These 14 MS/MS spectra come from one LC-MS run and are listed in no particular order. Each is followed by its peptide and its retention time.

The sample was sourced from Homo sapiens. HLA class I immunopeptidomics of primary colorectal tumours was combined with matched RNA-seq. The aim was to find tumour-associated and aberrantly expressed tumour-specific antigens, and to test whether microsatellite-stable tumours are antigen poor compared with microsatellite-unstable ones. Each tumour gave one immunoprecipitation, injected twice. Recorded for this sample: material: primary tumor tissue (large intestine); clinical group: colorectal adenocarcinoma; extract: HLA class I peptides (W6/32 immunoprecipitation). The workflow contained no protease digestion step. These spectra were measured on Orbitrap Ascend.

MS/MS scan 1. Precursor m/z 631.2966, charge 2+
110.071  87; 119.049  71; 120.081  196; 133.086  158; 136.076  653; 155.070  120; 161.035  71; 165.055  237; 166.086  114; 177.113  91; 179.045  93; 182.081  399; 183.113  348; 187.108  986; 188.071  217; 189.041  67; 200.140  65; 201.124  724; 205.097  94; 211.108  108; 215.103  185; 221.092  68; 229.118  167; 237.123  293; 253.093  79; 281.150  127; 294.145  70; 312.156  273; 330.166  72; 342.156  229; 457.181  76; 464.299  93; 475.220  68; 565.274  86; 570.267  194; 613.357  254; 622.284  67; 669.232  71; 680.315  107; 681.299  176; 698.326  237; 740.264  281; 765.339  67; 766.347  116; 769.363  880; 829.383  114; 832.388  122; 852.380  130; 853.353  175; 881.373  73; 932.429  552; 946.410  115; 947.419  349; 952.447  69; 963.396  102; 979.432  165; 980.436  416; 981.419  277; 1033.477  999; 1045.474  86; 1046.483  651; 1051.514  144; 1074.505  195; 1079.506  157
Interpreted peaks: {"205.097": "y1 +W", "342.156": "y2 +H", "457.181": "y3 +D", "570.267": "y4 +L", "698.326": "y5 +Q", "769.363": "y6 +A", "932.429": "y7 +Y", "1033.477": "y8 +T", "229.118": "b2 +EV", "330.166": "b3 +T", "680.315": "y5-H2O", "681.299": "y5-NH3", "211.108": "b2-H2O", "312.156": "b3-H2O", "475.220": "b4-H2O", "201.124": "a2", "253.093": "internal DH", "110.071": "H immonium", "136.076": "Y immonium"}
Likeliest peptide: EVTYAQLDHW (confidence 0.99)
RT: 85.7 min

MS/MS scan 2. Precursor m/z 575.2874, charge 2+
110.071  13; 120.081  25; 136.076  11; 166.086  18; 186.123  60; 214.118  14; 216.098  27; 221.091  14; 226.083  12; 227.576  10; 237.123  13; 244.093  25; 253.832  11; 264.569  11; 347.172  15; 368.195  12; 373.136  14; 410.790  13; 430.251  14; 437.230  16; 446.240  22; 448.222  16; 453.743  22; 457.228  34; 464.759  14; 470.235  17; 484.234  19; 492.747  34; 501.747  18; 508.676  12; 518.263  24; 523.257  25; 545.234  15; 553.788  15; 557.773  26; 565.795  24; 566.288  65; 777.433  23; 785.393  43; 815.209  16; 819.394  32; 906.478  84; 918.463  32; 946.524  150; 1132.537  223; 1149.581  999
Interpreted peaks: {"166.086": "y1 +F", "237.123": "y2 +A", "777.433": "y6", "906.478": "y7 +E", "453.743": "y7++", "518.263": "y8++ +E", "244.093": "b2 +NE", "373.136": "b3 +E", "785.393": "b6 +QRK", "457.228": "b7++ +Q", "492.747": "b8++ +A", "347.172": "y3-H2O", "226.083": "b2-H2O", "448.222": "b7-H2O++", "484.234": "b8-NH3++", "216.098": "a2", "120.081": "F immonium"}
Likeliest peptide: NEEQRKQAF (confidence 0.99)
RT: 18.3 min

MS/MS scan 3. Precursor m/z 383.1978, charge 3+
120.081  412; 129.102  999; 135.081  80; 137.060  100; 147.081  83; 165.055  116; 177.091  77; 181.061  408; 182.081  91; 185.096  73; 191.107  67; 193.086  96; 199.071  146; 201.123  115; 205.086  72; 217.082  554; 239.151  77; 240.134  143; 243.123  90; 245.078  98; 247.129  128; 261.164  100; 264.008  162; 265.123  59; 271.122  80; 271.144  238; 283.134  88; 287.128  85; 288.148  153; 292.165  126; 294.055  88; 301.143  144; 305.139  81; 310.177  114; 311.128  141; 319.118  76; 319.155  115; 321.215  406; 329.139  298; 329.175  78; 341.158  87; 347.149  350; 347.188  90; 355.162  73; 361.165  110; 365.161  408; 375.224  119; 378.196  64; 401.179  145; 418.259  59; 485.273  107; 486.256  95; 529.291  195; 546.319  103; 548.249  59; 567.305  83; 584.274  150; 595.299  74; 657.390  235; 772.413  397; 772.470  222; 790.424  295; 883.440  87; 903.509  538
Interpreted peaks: {"247.129": "y2 +DL", "375.224": "y3 +K", "772.470": "y6 +RIQ", "903.509": "y7 +M", "245.078": "b2 +DE", "485.273": "y4-H2O", "486.256": "y4-NH3", "883.440": "b7-H2O", "217.082": "a2"}
Likeliest peptide: DEMRIQKDL (confidence 0.98)
RT: 50.7 min

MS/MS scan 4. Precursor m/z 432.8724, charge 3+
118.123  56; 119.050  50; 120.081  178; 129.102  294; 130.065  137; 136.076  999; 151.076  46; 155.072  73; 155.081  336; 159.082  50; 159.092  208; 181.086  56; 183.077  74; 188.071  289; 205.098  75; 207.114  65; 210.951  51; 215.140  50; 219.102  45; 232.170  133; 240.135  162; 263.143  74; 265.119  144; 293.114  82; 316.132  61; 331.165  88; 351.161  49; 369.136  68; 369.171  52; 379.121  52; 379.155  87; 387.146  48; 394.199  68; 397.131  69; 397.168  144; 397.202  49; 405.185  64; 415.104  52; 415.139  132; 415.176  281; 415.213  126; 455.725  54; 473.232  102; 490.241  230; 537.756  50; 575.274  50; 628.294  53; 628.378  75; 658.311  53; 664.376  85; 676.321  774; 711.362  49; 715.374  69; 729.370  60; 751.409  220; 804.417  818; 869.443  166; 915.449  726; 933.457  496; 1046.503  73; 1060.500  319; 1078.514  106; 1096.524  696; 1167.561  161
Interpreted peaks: {"205.098": "y1 +W", "490.241": "y3 +RE", "676.321": "y4 +W", "804.417": "y5 +K", "933.457": "y6 +E", "1096.524": "y7 +Y", "1167.561": "y8 +A", "316.132": "y2-H2O", "658.311": "y4-H2O", "394.199": "y5-NH3++", "915.449": "y6-H2O", "1078.514": "y7-H2O", "575.274": "y8-H2O++", "183.077": "b2-H2O", "473.232": "b7-H2O++", "537.756": "b8-H2O++", "265.119": "internal YE-CO", "293.114": "internal YE", "136.076": "Y immonium", "159.092": "W immonium"}
Likeliest peptide: EAYEKWREW (confidence 0.99)
RT: 70.0 min

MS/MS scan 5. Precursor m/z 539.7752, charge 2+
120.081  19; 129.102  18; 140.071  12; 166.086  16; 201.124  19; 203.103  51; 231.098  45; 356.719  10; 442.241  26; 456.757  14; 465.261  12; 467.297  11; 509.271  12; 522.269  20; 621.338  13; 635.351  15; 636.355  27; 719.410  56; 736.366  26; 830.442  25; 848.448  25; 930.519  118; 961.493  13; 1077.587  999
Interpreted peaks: {"166.086": "y1 +F", "509.271": "y4 +KQS", "719.410": "y6 +PL", "848.448": "y7 +E", "231.098": "b2 +TE", "830.442": "y7-H2O", "203.103": "a2", "120.081": "F immonium"}
Likeliest peptide: TEEPLKQSF (confidence 0.99)
RT: 51.7 min

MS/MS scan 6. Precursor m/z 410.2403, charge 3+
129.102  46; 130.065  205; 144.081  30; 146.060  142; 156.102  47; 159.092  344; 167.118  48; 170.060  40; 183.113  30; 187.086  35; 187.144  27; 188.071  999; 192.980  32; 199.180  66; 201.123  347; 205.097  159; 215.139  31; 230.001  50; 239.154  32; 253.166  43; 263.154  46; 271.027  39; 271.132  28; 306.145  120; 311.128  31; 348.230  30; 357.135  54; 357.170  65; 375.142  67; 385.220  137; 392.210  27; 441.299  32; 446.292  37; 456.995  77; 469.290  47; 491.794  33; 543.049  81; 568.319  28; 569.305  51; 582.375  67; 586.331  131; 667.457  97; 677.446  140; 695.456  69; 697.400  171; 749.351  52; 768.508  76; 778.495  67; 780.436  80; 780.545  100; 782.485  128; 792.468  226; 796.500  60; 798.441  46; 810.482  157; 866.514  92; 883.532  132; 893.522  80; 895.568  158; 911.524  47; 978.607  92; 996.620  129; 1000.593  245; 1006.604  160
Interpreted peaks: {"205.097": "y1 +W", "306.145": "y2 +T", "1000.593": "y8", "385.220": "b3 +DIR", "569.305": "b5 +PS", "697.400": "b6 +K", "810.482": "b7 +L", "187.086": "y1-H2O", "491.794": "y8-H2O++", "792.468": "b7-H2O", "1006.604": "b9-H2O", "201.123": "a2", "782.485": "a7", "469.290": "internal RPSK", "159.092": "W immonium"}
Likeliest peptide: DIRPSKLLTW (confidence 0.99)
RT: 90.8 min

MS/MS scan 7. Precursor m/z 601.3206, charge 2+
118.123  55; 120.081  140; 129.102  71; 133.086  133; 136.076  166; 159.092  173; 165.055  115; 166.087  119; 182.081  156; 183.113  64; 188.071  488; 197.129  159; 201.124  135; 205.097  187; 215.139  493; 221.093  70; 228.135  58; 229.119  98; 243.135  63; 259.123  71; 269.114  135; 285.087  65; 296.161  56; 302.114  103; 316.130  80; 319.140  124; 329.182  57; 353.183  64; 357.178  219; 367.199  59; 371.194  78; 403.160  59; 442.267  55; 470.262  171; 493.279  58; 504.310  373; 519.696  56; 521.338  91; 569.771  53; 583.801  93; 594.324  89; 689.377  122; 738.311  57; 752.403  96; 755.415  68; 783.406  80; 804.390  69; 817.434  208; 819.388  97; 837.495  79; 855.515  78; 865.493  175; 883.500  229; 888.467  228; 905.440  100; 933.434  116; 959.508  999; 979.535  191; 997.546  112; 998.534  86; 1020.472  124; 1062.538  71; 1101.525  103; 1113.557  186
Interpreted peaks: {"205.097": "y1 +W", "319.140": "y2 +N", "689.377": "y5 +RTI", "817.434": "y6 +Q", "888.467": "y7 +A", "959.508": "y8 +A", "243.135": "b2 +EI", "883.500": "b8", "997.546": "b9 +N", "302.114": "y2-NH3", "296.161": "b3-H2O", "367.199": "b4-H2O", "752.403": "b7-H2O", "865.493": "b8-H2O", "979.535": "b9-H2O", "215.139": "a2", "228.135": "internal IN", "329.182": "internal TIN", "159.092": "W immonium"}
Likeliest peptide: EIAAQRTINW (confidence 0.99)
RT: 70.6 min

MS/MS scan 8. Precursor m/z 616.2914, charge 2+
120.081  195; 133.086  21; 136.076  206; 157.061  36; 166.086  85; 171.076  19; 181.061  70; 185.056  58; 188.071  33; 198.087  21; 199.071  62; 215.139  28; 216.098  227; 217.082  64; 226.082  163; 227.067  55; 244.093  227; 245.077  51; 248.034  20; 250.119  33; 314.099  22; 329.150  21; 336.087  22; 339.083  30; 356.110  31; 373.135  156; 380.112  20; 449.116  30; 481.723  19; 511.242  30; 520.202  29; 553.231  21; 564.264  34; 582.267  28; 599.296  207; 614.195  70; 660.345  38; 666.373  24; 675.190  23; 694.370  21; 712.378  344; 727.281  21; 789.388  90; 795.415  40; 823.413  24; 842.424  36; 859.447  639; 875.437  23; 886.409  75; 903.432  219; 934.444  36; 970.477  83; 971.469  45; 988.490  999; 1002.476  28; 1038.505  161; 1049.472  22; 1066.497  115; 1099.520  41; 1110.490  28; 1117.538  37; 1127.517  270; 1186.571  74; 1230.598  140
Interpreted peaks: {"166.086": "y1 +F", "329.150": "y2 +Y", "599.296": "y4 +RN", "712.378": "y5 +L", "859.447": "y6 +F", "988.490": "y7 +E", "1117.538": "y8 +E", "244.093": "b2 +NE", "373.135": "b3 +E", "520.202": "b4 +F", "789.388": "b6 +LR", "903.432": "b7 +N", "1066.497": "b8 +Y", "582.267": "y4-NH3", "842.424": "y6-NH3", "970.477": "y7-H2O", "971.469": "y7-NH3", "1099.520": "y8-H2O", "226.082": "b2-H2O", "227.067": "b2-NH3", "356.110": "b3-NH3", "886.409": "b7-NH3", "1049.472": "b8-NH3", "216.098": "a2", "875.437": "a7", "1038.505": "a8", "120.081": "F immonium", "136.076": "Y immonium"}
Likeliest peptide: NEEFLRNYF (confidence 0.99)
RT: 95.5 min

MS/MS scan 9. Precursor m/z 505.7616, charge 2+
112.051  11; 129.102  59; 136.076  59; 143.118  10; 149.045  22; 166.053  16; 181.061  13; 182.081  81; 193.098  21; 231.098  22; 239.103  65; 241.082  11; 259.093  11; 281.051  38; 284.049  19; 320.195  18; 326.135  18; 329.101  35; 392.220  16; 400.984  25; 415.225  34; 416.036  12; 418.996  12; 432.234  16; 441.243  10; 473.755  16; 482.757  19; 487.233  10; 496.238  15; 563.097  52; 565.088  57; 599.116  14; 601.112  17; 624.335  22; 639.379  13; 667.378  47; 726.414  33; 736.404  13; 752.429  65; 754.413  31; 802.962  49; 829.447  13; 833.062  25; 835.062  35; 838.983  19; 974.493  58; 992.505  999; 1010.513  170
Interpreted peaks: {"182.081": "y1 +Y", "239.103": "y2 +G", "326.135": "y3 +S", "496.238": "y5 +GI", "624.335": "y6 +K", "752.429": "y7 +K", "441.243": "y8++ +E", "259.093": "b2 +EE", "829.447": "b8", "415.225": "b8++", "432.234": "y8-H2O++", "241.082": "b2-H2O", "667.378": "b6-H2O", "754.413": "b7-H2O", "231.098": "a2", "1010.513": "precursor", "136.076": "Y immonium"}
Likeliest peptide: EEKKGISGY (confidence 0.99)
RT: 22.0 min

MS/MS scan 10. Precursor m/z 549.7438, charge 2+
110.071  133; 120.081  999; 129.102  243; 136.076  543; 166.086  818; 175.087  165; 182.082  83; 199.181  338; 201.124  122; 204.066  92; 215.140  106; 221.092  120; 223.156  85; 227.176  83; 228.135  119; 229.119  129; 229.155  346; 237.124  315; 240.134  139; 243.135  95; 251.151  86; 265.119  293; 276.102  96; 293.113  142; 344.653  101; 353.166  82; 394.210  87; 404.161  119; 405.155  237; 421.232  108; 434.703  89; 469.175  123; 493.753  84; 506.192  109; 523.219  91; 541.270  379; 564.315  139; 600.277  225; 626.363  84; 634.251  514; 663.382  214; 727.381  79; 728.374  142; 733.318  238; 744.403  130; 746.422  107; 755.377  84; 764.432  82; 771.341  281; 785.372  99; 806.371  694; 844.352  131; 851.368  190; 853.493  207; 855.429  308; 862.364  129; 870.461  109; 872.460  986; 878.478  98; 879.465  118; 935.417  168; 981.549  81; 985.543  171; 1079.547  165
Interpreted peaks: {"166.086": "y1 +F", "237.124": "y2 +A", "506.192": "b4", "634.251": "b5 +Q", "733.318": "b6 +V", "862.364": "b7 +E", "851.368": "y7-NH3", "844.352": "b7-H2O", "404.161": "internal M(+15.99)QQ", "120.081": "F immonium"}
Likeliest peptide: TEM(+15.99)QQVEAF (confidence 0.99)
RT: 55.3 min

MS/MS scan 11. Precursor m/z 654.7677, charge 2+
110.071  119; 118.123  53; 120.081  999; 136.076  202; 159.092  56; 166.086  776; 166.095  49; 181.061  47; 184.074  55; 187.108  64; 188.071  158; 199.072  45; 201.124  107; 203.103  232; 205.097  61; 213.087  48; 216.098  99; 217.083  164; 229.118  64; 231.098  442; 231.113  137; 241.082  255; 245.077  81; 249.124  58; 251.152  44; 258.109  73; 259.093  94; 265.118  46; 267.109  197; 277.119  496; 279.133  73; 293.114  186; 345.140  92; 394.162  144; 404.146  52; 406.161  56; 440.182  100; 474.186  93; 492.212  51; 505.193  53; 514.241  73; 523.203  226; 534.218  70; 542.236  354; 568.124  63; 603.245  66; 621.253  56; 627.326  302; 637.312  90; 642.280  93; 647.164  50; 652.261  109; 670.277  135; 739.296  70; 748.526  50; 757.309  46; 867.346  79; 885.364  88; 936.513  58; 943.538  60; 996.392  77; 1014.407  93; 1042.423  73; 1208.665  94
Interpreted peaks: {"166.086": "y1 +F", "231.098": "b2 +TE", "394.162": "b3 +Y", "523.203": "b4 +E", "670.277": "b5 +F", "757.309": "b6 +S", "885.364": "b7 +Q", "1014.407": "b8 +E", "277.119": "y2-H2O", "406.161": "y3-H2O", "534.218": "y4-H2O", "621.253": "y5-H2O", "213.087": "b2-H2O", "505.193": "b4-H2O", "652.261": "b5-H2O", "739.296": "b6-H2O", "867.346": "b7-H2O", "996.392": "b8-H2O", "203.103": "a2", "642.280": "a5", "216.098": "internal SQ", "241.082": "internal EE-H2O", "258.109": "internal QE", "259.093": "internal EE", "265.118": "internal EY-CO", "293.114": "internal EY", "345.140": "internal SQE", "440.182": "internal YEF", "474.186": "internal SQEE", "492.212": "internal EFSQ", "120.081": "F immonium", "136.076": "Y immonium"}
Likeliest peptide: TEYEFSQEEF (confidence 0.99)
RT: 85.2 min

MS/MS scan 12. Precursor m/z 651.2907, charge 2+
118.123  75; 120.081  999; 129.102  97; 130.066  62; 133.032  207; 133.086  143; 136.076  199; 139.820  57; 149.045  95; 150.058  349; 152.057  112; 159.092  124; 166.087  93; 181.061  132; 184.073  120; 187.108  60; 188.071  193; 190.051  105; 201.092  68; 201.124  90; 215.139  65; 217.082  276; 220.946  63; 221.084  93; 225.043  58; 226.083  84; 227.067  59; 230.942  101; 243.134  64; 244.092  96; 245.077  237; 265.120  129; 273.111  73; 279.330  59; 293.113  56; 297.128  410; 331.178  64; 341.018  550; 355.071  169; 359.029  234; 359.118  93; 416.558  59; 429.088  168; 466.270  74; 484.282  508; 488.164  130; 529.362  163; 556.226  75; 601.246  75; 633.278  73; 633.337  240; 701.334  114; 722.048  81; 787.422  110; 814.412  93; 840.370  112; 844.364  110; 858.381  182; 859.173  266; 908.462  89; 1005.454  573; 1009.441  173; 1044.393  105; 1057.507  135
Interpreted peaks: {"150.058": "y1 +M", "297.128": "y2 +F", "701.334": "y5 +KEF", "814.412": "y6 +L", "1057.507": "y8 +NE", "245.077": "b2 +DE", "359.118": "b3 +N", "488.164": "b4 +E", "601.246": "b5 +L", "858.381": "b7 +KE", "1005.454": "b8 +F", "227.067": "b2-H2O", "840.370": "b7-H2O", "217.082": "a2", "120.081": "F immonium"}
Likeliest peptide: DENELKEFFM (confidence 0.99)
RT: 110.4 min

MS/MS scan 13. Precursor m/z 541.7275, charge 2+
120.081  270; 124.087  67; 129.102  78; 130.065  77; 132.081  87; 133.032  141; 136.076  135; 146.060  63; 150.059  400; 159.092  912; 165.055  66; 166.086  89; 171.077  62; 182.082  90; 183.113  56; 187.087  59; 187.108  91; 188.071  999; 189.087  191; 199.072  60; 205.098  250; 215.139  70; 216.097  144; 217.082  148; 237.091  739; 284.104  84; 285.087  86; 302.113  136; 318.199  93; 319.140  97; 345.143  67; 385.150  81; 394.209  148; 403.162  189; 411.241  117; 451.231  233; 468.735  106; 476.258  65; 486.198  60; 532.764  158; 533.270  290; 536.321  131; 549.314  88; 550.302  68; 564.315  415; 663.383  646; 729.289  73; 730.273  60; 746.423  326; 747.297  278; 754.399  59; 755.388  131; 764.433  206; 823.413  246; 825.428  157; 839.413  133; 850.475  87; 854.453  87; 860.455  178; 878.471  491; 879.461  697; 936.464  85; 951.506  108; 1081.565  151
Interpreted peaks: {"150.059": "y1 +M", "237.091": "y2 +S", "217.082": "b2 +SE", "403.162": "b3 +W", "747.297": "b6 +TNE", "199.072": "b2-H2O", "385.150": "b3-H2O", "486.198": "b4-H2O", "729.289": "b6-H2O", "730.273": "b6-NH3", "189.087": "a2", "345.143": "internal TNE", "159.092": "W immonium"}
Likeliest peptide: SEWTNEVSM (confidence 0.99)
RT: 75.3 min

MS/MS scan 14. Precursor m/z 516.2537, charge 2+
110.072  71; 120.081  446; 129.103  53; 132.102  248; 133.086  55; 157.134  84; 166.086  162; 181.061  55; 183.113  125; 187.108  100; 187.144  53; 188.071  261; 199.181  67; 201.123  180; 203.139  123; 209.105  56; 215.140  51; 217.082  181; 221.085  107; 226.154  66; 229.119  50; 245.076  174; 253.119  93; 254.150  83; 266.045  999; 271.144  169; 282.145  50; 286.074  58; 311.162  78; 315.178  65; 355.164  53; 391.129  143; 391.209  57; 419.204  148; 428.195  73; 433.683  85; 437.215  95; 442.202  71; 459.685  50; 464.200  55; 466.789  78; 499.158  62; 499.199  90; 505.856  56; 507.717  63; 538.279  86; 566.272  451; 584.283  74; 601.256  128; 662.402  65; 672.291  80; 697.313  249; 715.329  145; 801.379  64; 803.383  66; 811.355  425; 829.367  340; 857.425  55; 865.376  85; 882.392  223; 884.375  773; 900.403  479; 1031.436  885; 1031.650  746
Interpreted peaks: {"132.102": "y1 +L", "203.139": "y2 +A", "803.383": "y7", "229.119": "b2 +EV", "437.215": "b4 +AH", "584.283": "b5 +F", "715.329": "b6 +M", "829.367": "b7 +N", "900.403": "b8 +A", "282.145": "b3-H2O", "419.204": "b4-H2O", "566.272": "b5-H2O", "697.313": "b6-H2O", "811.355": "b7-H2O", "882.392": "b8-H2O", "201.123": "a2", "464.200": "internal FMNA", "110.072": "H immonium", "120.081": "F immonium"}
Likeliest peptide: EVAHFMNAL (confidence 0.99)
RT: 79.2 min